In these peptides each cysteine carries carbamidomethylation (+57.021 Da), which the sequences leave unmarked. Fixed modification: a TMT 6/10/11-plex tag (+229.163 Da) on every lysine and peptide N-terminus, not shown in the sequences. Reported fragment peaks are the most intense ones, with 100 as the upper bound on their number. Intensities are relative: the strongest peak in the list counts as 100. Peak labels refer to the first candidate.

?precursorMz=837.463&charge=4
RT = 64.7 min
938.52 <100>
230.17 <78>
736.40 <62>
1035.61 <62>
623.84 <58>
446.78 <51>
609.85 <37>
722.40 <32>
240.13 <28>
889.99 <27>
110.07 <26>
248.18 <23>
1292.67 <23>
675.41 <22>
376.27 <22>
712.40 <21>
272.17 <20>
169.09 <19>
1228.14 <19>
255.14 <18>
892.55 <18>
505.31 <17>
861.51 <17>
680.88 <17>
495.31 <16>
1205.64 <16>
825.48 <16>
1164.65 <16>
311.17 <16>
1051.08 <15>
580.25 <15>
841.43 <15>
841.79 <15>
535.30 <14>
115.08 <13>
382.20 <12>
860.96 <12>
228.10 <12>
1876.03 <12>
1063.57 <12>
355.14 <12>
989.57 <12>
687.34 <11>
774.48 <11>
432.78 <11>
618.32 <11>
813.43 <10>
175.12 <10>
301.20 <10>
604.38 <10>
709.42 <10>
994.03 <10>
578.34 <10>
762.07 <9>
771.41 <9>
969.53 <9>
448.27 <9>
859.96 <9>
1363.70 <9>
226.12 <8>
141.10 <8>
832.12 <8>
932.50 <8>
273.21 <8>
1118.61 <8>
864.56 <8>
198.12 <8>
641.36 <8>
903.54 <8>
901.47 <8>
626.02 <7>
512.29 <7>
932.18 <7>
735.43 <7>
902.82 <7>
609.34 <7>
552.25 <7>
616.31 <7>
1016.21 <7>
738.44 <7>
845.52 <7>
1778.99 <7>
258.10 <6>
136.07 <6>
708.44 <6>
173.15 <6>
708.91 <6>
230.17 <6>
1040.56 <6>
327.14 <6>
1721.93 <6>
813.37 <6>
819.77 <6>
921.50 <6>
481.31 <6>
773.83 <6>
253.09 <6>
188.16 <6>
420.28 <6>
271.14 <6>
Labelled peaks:
175.12  y1
230.17  cleaved tag
255.14  y2-NH3
271.14  internal-AAQ
272.17  y2
273.21  a1
301.20  b1
355.14  internal-PPC
420.28  a2
446.78  b4^2+
448.27  b2
495.31  b5^2+
535.30  b3
580.25  internal-PPCPQ
623.84  b7^2+
626.02  y15^3+
641.36  y6
712.40  y7
736.40  b9^2+
771.41  b14^3+
825.48  y8
841.43  internal-PPCKE
864.56  a4
889.99  y14^2+
892.55  b4
902.82  b18^3+
938.52  y15^2+
994.03  y16-NH3^2+
1016.21  y23^3+
1035.61  y10
1051.08  y17^2+
1164.65  y11
1228.14  y20^2+
1778.99  y14
1876.03  y15
Proposed peptide: AFSKPPCPQPPCKEPILAAQAVPR
Assignment confidence: 99%
PTMs: only the fixed ones
Formula: C143[13C]12H251N36[15N]3O38S2
Explained intensity: 51%
Bonds covered: 15 of 23
Protein match: N-alpha-acetyltransferase 80 (Naa80, Q9R123)
Residues: 239-262
Organism: Mus musculus
Order not shown by the fragments: P6-C7, P8-Q9, P11-K13, P15-I16, A19-V22

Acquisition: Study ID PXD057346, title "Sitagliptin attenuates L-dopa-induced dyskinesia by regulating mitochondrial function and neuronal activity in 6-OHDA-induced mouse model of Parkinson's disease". This sample is of Mus musculus origin. Sample details: run type: fraction series; material: striatum; mixed conditions: vehicle + L-dopa and sitagliptin + L-dopa; fraction: fraction 03. The proteins had been digested by trypsin. Spectra were recorded on Orbitrap Exploris 240 using HCD fragmentation.